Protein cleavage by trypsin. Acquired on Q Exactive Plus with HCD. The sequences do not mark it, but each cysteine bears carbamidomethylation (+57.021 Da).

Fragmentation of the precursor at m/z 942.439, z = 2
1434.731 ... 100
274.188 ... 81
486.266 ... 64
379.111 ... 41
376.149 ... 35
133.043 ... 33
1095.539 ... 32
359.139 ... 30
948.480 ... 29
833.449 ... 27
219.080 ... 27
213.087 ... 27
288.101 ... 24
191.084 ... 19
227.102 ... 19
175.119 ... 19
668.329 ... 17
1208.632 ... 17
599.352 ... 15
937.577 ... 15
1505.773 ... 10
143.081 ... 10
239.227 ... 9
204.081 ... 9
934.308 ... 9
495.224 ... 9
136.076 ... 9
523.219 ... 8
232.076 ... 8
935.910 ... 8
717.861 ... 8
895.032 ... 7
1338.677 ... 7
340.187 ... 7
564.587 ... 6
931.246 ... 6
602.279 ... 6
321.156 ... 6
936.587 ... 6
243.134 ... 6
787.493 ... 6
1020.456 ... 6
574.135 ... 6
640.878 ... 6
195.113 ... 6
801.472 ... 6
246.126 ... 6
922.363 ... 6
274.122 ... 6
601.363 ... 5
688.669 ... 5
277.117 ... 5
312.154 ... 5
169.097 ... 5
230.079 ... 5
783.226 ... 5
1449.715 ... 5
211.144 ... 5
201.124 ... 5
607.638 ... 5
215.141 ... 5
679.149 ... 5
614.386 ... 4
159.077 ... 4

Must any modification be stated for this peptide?
Modifications to report: none.

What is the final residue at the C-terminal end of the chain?
The residue is arginine (R).

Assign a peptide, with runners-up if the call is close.
1. SMCAPELFDSFIPDVR (99%)

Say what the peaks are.
immonium C(cam) at 133.043; internal-AP at 169.097; y1 at 175.119; a2 at 191.084; internal-CA-28 at 204.081; internal-IP at 211.144; internal-PD at 213.087; internal-EL-28 at 215.141; b2 at 219.080; internal-PE at 227.102; internal-CA at 232.076; internal-EL at 243.134; y2 at 274.188; internal-PDV at 312.154; internal-PEL at 340.187; b3 at 379.111; y4 at 486.266; y5 at 599.352; internal-PELFD at 602.279; y12^2 at 717.861; y7 at 833.449; y8 at 948.480; y9 at 1095.539; y10 at 1208.632; y12 at 1434.731; y13 at 1505.773

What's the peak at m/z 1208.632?
m/z 1208.632 is identified as y10, representing the last 10 residues (LFDSFIPDVR), charge 1+.

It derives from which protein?
Kinase, NEK (GL50803_0015035, A0A644F408, Giardia intestinalis), residues 184 to 199.

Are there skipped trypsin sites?
No.

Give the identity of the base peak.
The ion observed at m/z 1434.731 is y12. It represents the last 12 residues (PELFDSFIPDVR), charge 1+.